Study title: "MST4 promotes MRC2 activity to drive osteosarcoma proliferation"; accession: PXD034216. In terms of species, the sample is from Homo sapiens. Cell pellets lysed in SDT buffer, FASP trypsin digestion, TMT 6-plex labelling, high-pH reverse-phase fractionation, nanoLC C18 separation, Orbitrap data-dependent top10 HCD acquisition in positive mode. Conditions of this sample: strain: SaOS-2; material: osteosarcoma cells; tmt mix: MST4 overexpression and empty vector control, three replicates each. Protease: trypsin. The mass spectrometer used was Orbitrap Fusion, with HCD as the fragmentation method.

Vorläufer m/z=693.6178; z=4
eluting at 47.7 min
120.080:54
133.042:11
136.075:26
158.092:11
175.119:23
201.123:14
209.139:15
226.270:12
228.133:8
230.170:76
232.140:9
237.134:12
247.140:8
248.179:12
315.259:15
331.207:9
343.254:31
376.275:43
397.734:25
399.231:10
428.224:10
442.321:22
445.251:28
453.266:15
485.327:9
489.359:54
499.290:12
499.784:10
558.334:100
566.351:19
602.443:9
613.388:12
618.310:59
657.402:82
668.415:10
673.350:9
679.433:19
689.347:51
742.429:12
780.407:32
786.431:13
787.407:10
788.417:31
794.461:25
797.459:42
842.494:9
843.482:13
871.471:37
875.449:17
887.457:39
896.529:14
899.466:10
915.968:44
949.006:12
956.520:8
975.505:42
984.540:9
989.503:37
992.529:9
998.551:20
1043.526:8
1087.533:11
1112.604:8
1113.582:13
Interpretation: [TMT6plex]-IC[Carbamidomethyl]N[Deamidated]AVSPDK[TMT6plex]DVDGFHVINVGR (secure)
Modifications: a TMT 6/10/11-plex tag on the N-terminus, carbamidomethylation on C2, deamidation on N3 and a TMT 6/10/11-plex tag on K9
Elemental formula: C115[13C]8H197N31[15N]2O37S
Theoretical neutral mass: 2770.4478 Da
Error: -2.1 ppm
Intensity explained: 64%
Bond coverage: 17 of 20
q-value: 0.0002
Protein: Bifunctional methylenetetrahydrofolate dehydrogenase/cyclohydrolase, mitochondrial (MTHFD2, P13995)
Position in protein: 144-164
Order not fixed by the main ion series: C2-N3, P7-D8, K9-D10
Identified fragments: 120.080: imm. F, 133.042: imm. C(cam), 158.092: y1-NH3, 175.119: y1, 209.139: internal HV-CO, 228.133: internal IN, 230.170: tag ion, 232.140: y2, 237.134: internal HV, 315.259: a1, 331.207: y3, 343.254: b1, 397.734: y7²⁺, 428.224: y4-NH3, 445.251: y4, 499.784: y9²⁺, 558.334: y5, 618.310: b3, 657.402: y6, 689.347: b4, 780.407: b10²⁺, 788.417: b5, 794.461: y7, 875.449: b6, 887.457: b12²⁺, 899.466: internal PDK[TMT6plex]DVD, 915.968: b13²⁺, 949.006: y15²⁺, 989.503: b14²⁺, 992.529: y16²⁺, 998.551: y9, 1087.533: b8, 1113.582: y10